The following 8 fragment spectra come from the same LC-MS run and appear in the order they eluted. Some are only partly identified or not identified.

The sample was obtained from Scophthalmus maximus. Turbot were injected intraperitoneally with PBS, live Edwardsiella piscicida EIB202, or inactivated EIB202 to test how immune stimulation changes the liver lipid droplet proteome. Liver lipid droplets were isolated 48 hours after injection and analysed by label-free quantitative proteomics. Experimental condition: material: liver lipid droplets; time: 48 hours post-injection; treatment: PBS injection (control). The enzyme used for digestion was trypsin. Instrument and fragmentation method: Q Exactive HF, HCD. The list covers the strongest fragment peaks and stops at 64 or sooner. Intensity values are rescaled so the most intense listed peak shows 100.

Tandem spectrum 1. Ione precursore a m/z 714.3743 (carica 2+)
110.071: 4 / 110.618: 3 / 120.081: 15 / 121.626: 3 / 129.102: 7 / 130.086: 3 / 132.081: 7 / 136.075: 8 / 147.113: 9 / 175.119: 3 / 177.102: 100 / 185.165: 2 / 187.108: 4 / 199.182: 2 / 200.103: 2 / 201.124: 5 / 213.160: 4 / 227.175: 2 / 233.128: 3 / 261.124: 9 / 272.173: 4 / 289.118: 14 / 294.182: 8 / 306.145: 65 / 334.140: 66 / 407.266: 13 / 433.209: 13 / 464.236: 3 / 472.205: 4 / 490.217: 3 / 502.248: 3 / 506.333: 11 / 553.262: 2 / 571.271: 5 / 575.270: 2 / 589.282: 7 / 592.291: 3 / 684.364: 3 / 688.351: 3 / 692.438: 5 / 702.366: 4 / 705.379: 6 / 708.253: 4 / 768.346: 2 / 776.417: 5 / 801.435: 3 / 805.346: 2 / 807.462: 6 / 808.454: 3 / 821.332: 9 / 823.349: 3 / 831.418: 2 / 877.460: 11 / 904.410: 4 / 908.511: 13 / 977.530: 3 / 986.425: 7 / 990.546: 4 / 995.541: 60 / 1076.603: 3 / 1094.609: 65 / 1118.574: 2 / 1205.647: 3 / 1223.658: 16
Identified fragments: 147.11 -> y1, 294.18 -> y2, 407.27 -> y3, 506.33 -> y4, 692.44 -> y6, 807.46 -> y7, 908.51 -> y8, 995.54 -> y9, 1094.61 -> y10, 1223.66 -> y11, 334.14 -> b2, 433.21 -> b3, 823.35 -> b7, 129.10 -> y1-H2O, 130.09 -> y1-NH3, 977.53 -> y9-H2O, 1076.60 -> y10-H2O, 1205.65 -> y11-H2O, 904.41 -> b8-H2O, 177.10 -> a1, 306.15 -> a2, 185.17 -> internal VL-CO, 187.11 -> internal VS, 213.16 -> internal VL, 120.08 -> immonium F
Candidate peptides:
1) (cam)-FEVSTDSVVLFK | 80%

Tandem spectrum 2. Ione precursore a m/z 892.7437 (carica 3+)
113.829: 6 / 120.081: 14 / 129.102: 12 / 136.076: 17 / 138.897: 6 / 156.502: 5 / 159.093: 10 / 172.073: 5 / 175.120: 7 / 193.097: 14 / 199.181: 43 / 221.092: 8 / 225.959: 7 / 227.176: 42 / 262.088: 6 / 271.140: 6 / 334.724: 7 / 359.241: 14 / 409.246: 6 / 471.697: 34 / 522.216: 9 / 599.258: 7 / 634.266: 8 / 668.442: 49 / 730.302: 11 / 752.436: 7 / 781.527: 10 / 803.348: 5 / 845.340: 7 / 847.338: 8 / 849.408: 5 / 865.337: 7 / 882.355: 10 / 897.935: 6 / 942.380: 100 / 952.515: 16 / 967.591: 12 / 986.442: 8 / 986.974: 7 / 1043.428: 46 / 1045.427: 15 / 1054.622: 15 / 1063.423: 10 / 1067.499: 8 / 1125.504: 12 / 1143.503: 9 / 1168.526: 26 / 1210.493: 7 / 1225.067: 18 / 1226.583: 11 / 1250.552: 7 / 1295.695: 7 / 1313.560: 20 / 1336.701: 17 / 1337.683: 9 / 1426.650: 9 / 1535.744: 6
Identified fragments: 175.12 -> y1, 599.26 -> y4, 730.30 -> y5, 845.34 -> y6, 942.38 -> y7, 471.70 -> y7^2, 1043.43 -> y8, 522.22 -> y8^2, 1313.56 -> y11, 1426.65 -> y12, 897.94 -> y16^2, 221.09 -> b2, 882.36 -> b8, 1250.55 -> b12, 865.34 -> b8-NH3, 193.10 -> a2, 172.07 -> internal GN, 199.18 -> internal IL-CO, 227.18 -> internal IL, 271.14 -> internal GNV, 120.08 -> immonium F, 136.08 -> immonium Y
Candidate peptides:
1) GYEN(deam)GNFVGPTILGNVTPDMTC(cam)YR | 70%
2) GYENGN(deam)FVGPTILGNVTPDMTC(cam)YR | 15%

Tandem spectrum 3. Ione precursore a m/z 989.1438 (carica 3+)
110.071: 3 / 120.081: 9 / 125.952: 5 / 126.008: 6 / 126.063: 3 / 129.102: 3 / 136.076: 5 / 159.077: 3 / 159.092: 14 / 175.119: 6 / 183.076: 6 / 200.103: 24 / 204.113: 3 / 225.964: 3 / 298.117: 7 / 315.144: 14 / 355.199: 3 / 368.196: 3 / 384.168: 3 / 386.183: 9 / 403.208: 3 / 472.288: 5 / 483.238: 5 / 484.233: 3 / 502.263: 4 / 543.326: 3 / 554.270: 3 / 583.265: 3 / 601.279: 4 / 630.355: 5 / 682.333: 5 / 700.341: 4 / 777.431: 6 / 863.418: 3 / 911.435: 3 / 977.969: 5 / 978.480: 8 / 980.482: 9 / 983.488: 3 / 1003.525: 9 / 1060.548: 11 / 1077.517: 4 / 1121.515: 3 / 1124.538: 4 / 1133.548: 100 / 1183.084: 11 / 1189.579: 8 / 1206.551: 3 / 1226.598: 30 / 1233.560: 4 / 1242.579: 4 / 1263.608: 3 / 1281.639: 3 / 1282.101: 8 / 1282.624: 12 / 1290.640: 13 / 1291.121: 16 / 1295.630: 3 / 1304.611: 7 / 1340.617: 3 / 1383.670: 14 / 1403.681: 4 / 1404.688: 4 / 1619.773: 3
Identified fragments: 175.12 -> y1, 472.29 -> y4, 543.33 -> y5, 630.36 -> y6, 777.43 -> y7, 1003.53 -> y9, 502.26 -> y9^2, 1060.55 -> y10, 1189.58 -> y11, 1304.61 -> y12, 1403.68 -> y13, 977.97 -> y18^2, 1133.55 -> y21^2, 1183.08 -> y22^2, 1226.60 -> y23^2, 1290.64 -> y24^2, 1383.67 -> y25^2, 200.10 -> b2, 386.18 -> b3, 601.28 -> b5, 700.34 -> b6, 1124.54 -> y21-H2O^2, 1282.10 -> y24-NH3^2, 183.08 -> b2-NH3, 583.27 -> b5-H2O, 682.33 -> b6-H2O, 159.08 -> internal SA, 315.14 -> internal QW, 120.08 -> immonium F, 159.09 -> immonium W, 1404.69 -> y13 13C
Candidate peptides:
1) AQWQSVPVDLTVTDVDEGPEFSAPTVR with a sodium ion in place of a proton (+21.982 Da) (unlocalised) | 90%

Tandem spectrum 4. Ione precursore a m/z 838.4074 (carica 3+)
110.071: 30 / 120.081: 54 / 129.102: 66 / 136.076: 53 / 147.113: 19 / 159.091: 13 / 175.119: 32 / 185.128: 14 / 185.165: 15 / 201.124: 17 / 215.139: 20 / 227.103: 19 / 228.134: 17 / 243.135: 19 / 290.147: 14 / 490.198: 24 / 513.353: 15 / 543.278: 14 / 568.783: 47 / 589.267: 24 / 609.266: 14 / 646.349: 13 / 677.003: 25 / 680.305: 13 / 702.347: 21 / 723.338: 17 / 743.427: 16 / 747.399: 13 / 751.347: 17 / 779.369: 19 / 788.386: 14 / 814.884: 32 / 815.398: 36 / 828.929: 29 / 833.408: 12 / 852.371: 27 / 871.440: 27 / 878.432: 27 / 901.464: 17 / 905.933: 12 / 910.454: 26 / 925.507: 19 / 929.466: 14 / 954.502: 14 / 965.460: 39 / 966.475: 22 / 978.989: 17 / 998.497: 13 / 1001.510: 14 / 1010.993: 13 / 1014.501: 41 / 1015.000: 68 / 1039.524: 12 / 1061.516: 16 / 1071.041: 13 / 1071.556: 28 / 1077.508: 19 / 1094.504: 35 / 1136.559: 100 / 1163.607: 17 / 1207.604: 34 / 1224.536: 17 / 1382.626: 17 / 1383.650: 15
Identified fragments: 175.12 -> y1, 646.35 -> y5, 747.40 -> y6, 910.45 -> y7, 1136.56 -> y9, 568.78 -> y9^2, 1382.63 -> y11, 490.20 -> b4, 589.27 -> b5, 702.35 -> b6, 929.47 -> b9, 998.50 -> b10-H2O, 228.13 -> internal IGG, 136.08 -> immonium Y
Candidate peptides:
1) DM(ox)QVVIGGLSLDMPEYTEQTLR as its M+2 isotope | 99%
PTMs: oxidation on M2
Matched intensity: 27%

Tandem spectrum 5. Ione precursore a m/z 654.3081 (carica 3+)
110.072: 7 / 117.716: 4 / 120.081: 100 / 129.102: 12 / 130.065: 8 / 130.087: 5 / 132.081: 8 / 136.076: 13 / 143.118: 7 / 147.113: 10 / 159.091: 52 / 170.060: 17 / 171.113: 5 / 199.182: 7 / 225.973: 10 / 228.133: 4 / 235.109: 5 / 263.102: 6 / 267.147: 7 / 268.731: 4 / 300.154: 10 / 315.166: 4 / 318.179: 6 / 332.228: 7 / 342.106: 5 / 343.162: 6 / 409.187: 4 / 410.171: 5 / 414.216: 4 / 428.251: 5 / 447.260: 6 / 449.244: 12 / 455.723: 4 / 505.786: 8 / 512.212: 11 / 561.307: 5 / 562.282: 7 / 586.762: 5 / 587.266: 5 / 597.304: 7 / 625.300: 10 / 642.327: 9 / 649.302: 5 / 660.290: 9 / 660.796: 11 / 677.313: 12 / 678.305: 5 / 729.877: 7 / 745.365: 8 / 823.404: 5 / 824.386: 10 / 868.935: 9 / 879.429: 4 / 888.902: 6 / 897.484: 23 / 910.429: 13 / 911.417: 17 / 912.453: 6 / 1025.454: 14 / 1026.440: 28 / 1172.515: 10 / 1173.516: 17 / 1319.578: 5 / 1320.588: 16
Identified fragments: 147.11 -> y1, 332.23 -> y3, 447.26 -> y4, 561.31 -> y5, 823.40 -> y7, 910.43 -> y8, 455.72 -> y8^2, 1025.45 -> y9, 1172.52 -> y10, 586.76 -> y10^2, 1319.58 -> y11, 660.29 -> y11^2, 745.37 -> y13^2, 642.33 -> b6, 129.10 -> y1-H2O, 130.09 -> y1-NH3, 342.11 -> b3-NH3, 512.21 -> b5-NH3, 625.30 -> b6-NH3, 143.12 -> internal GL-CO, 171.11 -> internal GL, 228.13 -> internal GLG, 235.11 -> internal SF, 263.10 -> internal FD, 318.18 -> internal GIF, 343.16 -> internal N(deam)GLG, 410.17 -> internal FFD, 120.08 -> immonium F, 159.09 -> immonium W, 587.27 -> y10^2 13C, 660.80 -> y11^2 13C
Candidate peptides:
1) WN(deam)GLGIFFDSFDNDGKK | 90%
PTMs: deamidation on N2
Mass error: +1.1 ppm
Matched intensity: 54%

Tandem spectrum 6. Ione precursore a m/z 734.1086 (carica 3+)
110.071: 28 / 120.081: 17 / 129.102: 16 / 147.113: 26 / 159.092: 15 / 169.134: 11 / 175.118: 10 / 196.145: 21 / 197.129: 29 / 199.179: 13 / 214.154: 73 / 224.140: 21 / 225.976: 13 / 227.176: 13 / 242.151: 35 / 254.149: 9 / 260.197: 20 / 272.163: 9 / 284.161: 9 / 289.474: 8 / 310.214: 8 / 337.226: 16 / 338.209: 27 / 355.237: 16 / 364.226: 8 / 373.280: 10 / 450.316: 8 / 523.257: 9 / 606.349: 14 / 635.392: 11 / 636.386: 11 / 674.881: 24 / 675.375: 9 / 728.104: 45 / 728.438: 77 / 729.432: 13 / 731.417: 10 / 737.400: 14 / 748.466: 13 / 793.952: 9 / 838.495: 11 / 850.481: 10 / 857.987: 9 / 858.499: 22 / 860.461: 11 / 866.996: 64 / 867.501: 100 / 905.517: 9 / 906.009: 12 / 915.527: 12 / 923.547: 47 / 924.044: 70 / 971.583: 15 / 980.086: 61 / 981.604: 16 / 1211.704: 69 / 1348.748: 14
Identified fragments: 147.11 -> y1, 260.20 -> y2, 373.28 -> y3, 1211.70 -> y11, 606.35 -> y11^2, 1348.75 -> y12, 674.88 -> y12^2, 731.42 -> y13^2, 838.50 -> y15^2, 867.00 -> y16^2, 923.55 -> y17^2, 980.09 -> y18^2, 242.15 -> b2, 355.24 -> b3, 857.99 -> b16^2, 129.10 -> y1-H2O, 858.50 -> y16-NH3^2, 971.58 -> y18-NH3^2, 224.14 -> b2-H2O, 337.23 -> b3-H2O, 338.21 -> b3-NH3, 450.32 -> b4-H2O, 905.52 -> b17-H2O^2, 906.01 -> b17-NH3^2, 214.15 -> a2, 728.10 -> precursor-H2O^3, 728.44 -> precursor-NH3^3, 199.18 -> internal II-CO, 227.18 -> internal II, 254.15 -> internal LGT-H2O, 272.16 -> internal LGT, 110.07 -> immonium H, 867.50 -> y16^2 13C, 924.04 -> y17^2 13C
Candidate peptides:
1) QIILGTILHPNGNITELLLK | 99%
PTMs: none
Mass error: +2.2 ppm
Matched intensity: 78%

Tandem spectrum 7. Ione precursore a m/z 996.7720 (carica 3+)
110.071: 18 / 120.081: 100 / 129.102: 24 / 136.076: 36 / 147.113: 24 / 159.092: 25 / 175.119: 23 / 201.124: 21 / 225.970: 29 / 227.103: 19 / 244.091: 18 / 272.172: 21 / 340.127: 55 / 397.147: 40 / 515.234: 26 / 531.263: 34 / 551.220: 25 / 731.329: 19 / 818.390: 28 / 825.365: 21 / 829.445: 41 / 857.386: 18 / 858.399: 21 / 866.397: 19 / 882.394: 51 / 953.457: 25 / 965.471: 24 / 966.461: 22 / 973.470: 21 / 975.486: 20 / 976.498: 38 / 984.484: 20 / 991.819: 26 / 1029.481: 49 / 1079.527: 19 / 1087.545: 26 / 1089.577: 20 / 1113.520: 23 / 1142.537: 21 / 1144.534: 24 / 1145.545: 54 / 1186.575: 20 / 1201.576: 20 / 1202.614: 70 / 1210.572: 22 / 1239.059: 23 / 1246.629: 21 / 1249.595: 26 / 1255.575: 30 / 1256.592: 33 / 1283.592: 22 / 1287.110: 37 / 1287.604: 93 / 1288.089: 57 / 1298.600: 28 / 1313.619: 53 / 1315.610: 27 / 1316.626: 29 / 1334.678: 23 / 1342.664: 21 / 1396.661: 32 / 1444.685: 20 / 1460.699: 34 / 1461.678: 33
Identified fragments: 175.12 -> y1, 531.26 -> y5, 825.37 -> y7, 882.39 -> y8, 515.23 -> y9^2, 1142.54 -> y10, 1256.59 -> y12, 1313.62 -> y13, 1460.70 -> y14, 1144.53 -> y21^2, 1287.11 -> y24^2, 1315.61 -> y25^2, 244.09 -> b3, 818.39 -> y8-CH4SO, 340.13 -> b5-H2O, 397.15 -> b6-H2O, 551.22 -> b8-H2O, 857.39 -> b18-H2O^2, 110.07 -> immonium H, 120.08 -> immonium F, 1287.60 -> y24^2 13C
Candidate peptides:
1) EGGGGGPGMDDIFSHIFGGGLFGFM(ox)GQGNR as its M+1 isotope | 90%
PTMs: oxidation on M25
Matched intensity: 40%

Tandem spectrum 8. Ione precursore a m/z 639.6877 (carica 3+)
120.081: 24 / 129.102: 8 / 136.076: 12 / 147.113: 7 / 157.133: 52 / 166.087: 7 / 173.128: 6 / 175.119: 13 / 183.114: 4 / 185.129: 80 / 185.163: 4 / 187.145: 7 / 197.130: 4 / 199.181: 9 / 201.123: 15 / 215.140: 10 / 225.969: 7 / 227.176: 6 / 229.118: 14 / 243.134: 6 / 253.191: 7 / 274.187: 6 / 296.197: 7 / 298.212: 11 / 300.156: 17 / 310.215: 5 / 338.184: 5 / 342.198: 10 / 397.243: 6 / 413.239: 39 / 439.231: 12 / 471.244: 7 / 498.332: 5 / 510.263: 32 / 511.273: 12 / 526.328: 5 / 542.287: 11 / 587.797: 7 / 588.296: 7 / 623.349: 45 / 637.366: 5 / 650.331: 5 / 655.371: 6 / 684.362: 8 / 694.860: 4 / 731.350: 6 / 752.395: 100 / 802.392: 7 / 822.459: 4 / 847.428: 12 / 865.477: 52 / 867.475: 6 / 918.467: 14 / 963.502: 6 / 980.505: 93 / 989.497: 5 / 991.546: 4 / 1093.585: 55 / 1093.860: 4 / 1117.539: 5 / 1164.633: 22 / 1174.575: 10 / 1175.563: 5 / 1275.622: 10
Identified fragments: 175.12 -> y1, 274.19 -> y2, 684.36 -> y5, 847.43 -> y6, 918.47 -> y7, 989.50 -> y8, 1117.54 -> y10, 1174.58 -> y11, 587.80 -> y11^2, 1275.62 -> y12, 694.86 -> y13^2, 201.12 -> b2, 183.11 -> b2-H2O, 296.20 -> b3-H2O, 397.24 -> b4-H2O, 173.13 -> a2, 136.08 -> immonium Y, 588.30 -> y11^2 13C
Candidate peptides:
1) LSLTLITGGAAAYC(cam)IHVR as its M+1 isotope | 90%
PTMs: carbamidomethylation on C14
Matched intensity: 15%